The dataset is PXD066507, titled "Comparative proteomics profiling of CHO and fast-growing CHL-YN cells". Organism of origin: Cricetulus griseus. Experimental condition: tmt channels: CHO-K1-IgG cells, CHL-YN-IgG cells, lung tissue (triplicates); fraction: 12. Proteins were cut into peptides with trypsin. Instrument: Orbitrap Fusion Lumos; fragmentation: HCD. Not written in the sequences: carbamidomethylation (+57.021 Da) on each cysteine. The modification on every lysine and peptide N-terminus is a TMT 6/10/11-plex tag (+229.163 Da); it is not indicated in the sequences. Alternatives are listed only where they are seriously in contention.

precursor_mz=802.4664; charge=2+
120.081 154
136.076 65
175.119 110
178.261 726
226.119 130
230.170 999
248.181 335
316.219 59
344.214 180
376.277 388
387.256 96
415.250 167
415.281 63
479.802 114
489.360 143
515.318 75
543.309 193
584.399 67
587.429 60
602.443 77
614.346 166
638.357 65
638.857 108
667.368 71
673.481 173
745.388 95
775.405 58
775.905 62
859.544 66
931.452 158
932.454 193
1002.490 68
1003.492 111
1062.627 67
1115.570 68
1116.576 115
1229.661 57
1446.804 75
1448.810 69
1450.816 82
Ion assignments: 376.277 y(1), 489.360 y(2), 602.443 y(3), 673.481 y(4), 859.544 y(6), 344.214 b(1), 415.250 b(2), 543.309 b(3), 614.346 b(4), 745.388 b(5), 931.452 b(7), 1002.490 b(8), 1115.570 b(9), 316.219 a(1), 387.256 a(2), 515.318 a(3), 230.170 tag ion
Potential peptides:
  NAQAMADALLK (confidence 0.99)
Calculated monoisotopic mass: 1602.9169 Da
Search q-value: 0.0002
Neutral mass: 1602.918 Da